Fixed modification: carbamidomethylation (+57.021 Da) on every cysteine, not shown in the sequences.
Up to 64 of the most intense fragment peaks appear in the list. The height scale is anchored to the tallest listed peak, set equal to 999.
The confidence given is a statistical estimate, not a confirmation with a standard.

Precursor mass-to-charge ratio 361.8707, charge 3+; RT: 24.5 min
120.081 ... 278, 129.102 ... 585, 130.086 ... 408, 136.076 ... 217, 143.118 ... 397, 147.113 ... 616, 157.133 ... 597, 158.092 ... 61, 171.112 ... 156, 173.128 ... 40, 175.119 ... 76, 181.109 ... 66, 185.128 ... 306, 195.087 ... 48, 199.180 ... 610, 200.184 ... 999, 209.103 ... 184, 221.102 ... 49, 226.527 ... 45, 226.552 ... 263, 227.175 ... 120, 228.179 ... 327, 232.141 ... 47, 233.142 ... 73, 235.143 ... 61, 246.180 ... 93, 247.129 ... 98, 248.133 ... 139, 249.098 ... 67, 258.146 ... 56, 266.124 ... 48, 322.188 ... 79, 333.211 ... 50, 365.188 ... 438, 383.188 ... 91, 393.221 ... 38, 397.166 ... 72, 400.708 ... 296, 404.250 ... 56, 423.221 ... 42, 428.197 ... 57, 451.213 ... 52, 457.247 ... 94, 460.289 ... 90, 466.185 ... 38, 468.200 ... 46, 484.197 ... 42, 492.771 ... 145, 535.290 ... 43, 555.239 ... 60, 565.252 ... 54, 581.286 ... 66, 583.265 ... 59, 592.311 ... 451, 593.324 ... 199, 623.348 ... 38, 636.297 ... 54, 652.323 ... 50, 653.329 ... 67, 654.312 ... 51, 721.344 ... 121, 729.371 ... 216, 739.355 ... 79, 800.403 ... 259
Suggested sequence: VAIAHGMASVK
Estimated confidence: very high
PTMs: none
Theoretical neutral mass: 1082.5906 Da
Precursor error: -0.3 ppm
Matched intensity: 43%
Cleavages seen: 10 of 10
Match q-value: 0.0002
From protein: Hydrogenase, Fe-only (Ferpe_0292, H9UA90)
Protein positions: 469-479
Protein's organism: Fervidobacterium pennivorans
Stretches of unproven order: none
Peak assignments: 129.10 = y1-18; 130.09 = y1-17; 143.12 = a2; 147.11 = y1; 171.11 = b2; 246.18 = y2; 258.15 = internal ASV; 266.12 = internal AHG; 322.19 = internal IAH; 333.21 = y3; 365.19 = y7^2; 393.22 = internal AIAH; 397.17 = internal AHGM; 400.71 = y8^2; 404.25 = y4; 457.25 = y9^2; 492.77 = y10^2; 535.29 = y5; 592.31 = y6; 729.37 = y7; 800.40 = y8

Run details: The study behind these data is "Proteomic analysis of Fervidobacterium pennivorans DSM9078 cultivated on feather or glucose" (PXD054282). The analysed material came from Fervidobacterium pennivorans DSM 9078. Recorded for this sample: strain: DSM 9078; genome: CP003260. Digest: trypsin. Mass spectrometer: Orbitrap Exploris 480.